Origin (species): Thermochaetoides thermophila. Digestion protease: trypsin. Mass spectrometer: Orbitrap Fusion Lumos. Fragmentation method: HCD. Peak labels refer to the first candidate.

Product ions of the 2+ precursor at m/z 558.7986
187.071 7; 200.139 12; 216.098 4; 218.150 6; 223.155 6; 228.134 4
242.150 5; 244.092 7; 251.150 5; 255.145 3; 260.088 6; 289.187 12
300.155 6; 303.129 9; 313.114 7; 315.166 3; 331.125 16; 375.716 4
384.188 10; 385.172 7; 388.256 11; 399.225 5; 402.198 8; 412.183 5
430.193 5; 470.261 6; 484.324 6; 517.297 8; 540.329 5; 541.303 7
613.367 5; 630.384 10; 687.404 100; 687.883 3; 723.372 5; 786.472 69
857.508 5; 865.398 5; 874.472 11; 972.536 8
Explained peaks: 218.150 [y2 +AK], 289.187 [y3 +A], 388.256 [y4 +V], 517.297 [y5 +E], 630.384 [y6 +L], 687.404 [y7 +G], 786.472 [y8 +V], 857.508 [y9 +A], 972.536 [y10 +N[Deamidated]], 260.088 [b3 +SGN[Deamidated]], 331.125 [b4 +A], 430.193 [b5 +V], 200.139 [y2-H2O], 313.114 [b4-H2O], 412.183 [b5-H2O], 303.129 [a4], 402.198 [a5], 187.071 [internal N[Deamidated]A], 228.134 [internal AVG], 242.150 [internal VAA], 244.092 [internal GN[Deamidated]A], 300.155 [internal GLE], 399.225 [internal VGLE]
Best candidate: SGN[Deamidated]AVGLEVAAK (firm)
Modifications: deamidation on N3 | Formula: C47H81N13O18 | Precursor mass error: +0.4 ppm | Backbone bonds with an ion: 9 of 11 | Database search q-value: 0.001 | Species: Chaetomium thermophilum | Neutral mass: 1115.583 Da